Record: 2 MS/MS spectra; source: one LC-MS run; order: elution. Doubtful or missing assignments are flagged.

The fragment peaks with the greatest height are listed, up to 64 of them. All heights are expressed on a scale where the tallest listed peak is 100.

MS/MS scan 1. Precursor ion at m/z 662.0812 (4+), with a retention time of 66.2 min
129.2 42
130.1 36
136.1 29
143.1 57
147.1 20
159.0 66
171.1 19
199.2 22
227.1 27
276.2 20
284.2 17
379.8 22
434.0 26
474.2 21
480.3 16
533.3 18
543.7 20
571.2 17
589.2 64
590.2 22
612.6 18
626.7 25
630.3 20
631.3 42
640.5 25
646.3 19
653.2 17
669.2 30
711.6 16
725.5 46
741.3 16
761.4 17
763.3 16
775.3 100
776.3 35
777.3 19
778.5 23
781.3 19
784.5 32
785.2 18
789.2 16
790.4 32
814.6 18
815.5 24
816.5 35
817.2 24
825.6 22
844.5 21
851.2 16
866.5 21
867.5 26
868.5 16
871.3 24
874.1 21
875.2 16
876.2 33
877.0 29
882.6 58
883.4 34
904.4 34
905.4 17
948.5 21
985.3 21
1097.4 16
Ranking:
* H(+57.02)KLESEISEM(+15.99)KQDIEELDSALK: very low
* HKLESE(+57.02)ISEM(+15.99)KQDIEELDSALK: very low
* (+57.02)-HKLESEISEM(+15.99)KQDIEELDSALK: very low
* HKLE(+57.02)SEISEM(+15.99)KQDIEELDSALK: very low
Same sequence; the site is what is uncertain.
Peak annotations for the first candidate:
| m/z | ion |
|---|---|
| 147.1 | y1 |
| 533.3 | y5 |
| 646.3 | y6 |
| 904.4 | y8 |
| 631.3 | y11 2+ |
| 876.2 | y15 2+ |
| 781.3 | b6 |
| 871.3 | b14 2+ |
| 129.2 | y1-H2O |
| 763.3 | b6-H2O |
| 866.5 | a7 |
| 775.3 | y7 or y20 3+ |
| 905.4 | y8 M+1 |

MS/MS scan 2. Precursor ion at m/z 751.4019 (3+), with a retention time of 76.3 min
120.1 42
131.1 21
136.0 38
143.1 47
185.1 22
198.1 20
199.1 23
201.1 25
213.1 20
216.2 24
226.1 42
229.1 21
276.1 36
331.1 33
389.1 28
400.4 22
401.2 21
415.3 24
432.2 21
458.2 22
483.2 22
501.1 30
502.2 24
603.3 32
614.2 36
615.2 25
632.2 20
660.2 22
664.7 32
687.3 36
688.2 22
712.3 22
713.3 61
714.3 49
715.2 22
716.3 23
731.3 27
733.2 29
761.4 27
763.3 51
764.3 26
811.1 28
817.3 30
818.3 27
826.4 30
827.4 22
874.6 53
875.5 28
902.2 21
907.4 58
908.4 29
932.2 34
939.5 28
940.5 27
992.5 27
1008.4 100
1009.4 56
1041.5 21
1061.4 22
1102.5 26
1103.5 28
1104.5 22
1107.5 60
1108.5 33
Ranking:
* (+57.02)-TGDTSIVVSDIVTGSPAHGLLR: low
Peak annotations:
| m/z | ion |
|---|---|
| 401.2 | y3 |
| 201.1 | y3 2+ |
| 458.2 | y4 |
| 763.3 | y7 |
| 907.4 | y9 |
| 1008.4 | y10 |
| 1107.5 | y11 |
| 712.3 | y14 2+ |
| 761.4 | y15 2+ |
| 811.1 | y16 2+ |
| 331.1 | b3 |
| 432.2 | b4 |
| 632.2 | b6 |
| 731.3 | b7 |
| 501.1 | b5-H2O |
| 614.2 | b6-H2O or b12-H2O 2+ |
| 764.3 | y7 M+1 |
| 908.4 | y9 M+1 |
| 1009.4 | y10 M+1 |
| 1108.5 | y11 M+1 |

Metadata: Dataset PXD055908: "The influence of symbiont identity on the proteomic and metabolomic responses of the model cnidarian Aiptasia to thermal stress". Sample source (organism): Exaiptasia diaphana. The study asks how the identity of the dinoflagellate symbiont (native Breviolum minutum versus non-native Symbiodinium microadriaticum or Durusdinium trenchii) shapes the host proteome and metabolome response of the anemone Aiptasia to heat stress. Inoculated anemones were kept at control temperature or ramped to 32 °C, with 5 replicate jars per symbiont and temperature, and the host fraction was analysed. Sample conditions: material: host tissue fraction (symbionts removed). Proteins were digested with trypsin. MS2 spectra: HCD, acquired on Orbitrap Fusion Lumos. The fragment scans are low resolution (about ±0.5 m/z).